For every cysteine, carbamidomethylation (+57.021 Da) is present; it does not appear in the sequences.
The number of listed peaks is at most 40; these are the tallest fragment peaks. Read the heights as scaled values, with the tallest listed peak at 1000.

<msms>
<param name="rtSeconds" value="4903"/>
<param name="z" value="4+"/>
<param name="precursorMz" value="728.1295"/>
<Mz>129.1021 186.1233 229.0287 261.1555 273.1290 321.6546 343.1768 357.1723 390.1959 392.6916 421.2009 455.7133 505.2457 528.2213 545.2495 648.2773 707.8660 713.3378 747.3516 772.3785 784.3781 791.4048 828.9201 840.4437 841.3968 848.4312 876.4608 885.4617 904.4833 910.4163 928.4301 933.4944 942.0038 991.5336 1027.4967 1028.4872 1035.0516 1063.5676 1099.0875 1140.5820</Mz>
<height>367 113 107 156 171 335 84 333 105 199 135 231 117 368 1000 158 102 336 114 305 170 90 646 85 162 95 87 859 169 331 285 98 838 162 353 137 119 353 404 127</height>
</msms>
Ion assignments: 261.1555 -> y3; 390.1959 -> y4; 648.2773 -> y6; 747.3516 -> y7; 772.3785 -> y13++; 828.9201 -> y14++; 885.4617 -> y15++; 942.0038 -> y16++; 991.5336 -> y17++; 1035.0516 -> y18++; 1063.5676 -> y19++; 1099.0875 -> y20++; 545.2495 -> b5; 273.1290 -> b5++; 321.6546 -> b6++; 713.3378 -> b7; 357.1723 -> b7++; 784.3781 -> b8; 392.6916 -> b8++; 841.3968 -> b9; 421.2009 -> b9++; 928.4301 -> b10; 1027.4967 -> b11; 1140.5820 -> b12; 186.1233 -> y2-H2O; 876.4608 -> y15-H2O++; 933.4944 -> y16-NH3++; 528.2213 -> b5-NH3; 910.4163 -> b10-H2O; 455.7133 -> b10-H2O++; 505.2457 -> b11-H2O++
Proposed peptides:
  KACANPAAGSVILLENLRFHVEEEGKG (prob. 99%)
Molecular formula: C126H205N37O40S
Error: +0.8 ppm
Bonds covered: 14 of 26
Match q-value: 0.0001
Measured neutral mass: 2908.489 Da
Order not fixed by the main ion series: K1-N5, E15-H20, G25-G27

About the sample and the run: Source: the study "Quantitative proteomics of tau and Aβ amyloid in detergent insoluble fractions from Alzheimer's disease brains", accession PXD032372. The sample material stems from Homo sapiens. The sample: material: frontal cortex; clinical group: Alzheimer's disease. Proteins were proteolysed with Lys-N. For these measurements the instrument was Orbitrap Eclipse and fragmentation was done by HCD.